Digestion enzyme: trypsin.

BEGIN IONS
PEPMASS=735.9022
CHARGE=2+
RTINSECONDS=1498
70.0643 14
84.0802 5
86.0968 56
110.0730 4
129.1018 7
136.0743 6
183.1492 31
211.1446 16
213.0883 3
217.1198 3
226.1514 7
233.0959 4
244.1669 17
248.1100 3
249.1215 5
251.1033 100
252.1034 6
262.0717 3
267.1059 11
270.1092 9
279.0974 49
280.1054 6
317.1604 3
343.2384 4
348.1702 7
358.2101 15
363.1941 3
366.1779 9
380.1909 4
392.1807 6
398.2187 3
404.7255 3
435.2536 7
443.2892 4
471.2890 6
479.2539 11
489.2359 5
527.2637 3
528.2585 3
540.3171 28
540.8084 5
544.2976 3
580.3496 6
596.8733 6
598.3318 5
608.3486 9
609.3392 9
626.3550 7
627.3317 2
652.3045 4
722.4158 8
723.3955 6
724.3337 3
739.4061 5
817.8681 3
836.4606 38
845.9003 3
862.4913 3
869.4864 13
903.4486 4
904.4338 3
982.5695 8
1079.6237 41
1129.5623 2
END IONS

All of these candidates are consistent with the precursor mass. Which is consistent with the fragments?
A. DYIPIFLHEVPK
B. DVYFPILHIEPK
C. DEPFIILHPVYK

DYIPIFLHEVPK, candidate A. Count the b and y ions that match: 14 for A, 1 for B and 2 for C.

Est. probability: 0.99
Annotation:
251.1033 → a2
86.0968 → L/I immonium
279.0974 → b2
1079.6237 → y9
183.1492 → int IP-CO
540.3171 → y9(2+)
244.1669 → y2
211.1446 → int IP
358.2101 → int PIF
70.0643 → P immonium
869.4864 → y7
267.1059 → int HE
609.3392 → y5
366.1779 → int HEV
608.3486 → int PIFLH
982.5695 → y8
722.4158 → y6
348.1702 → int HEV-H2O
129.1018 → y1-H2O
435.2536 → y7(2+)
226.1514 → y2-H2O
392.1807 → b3
252.1034 → a2 13C
280.1054 → b2 13C
596.8733 → y10(2+)
136.0743 → Y immonium
84.0802 → K-NH3 immonium
489.2359 → b4
110.0730 → H immonium
380.1909 → int LHE
343.2384 → y3
527.2637 → int FLHE
862.4913 → b7
398.2187 → int FLH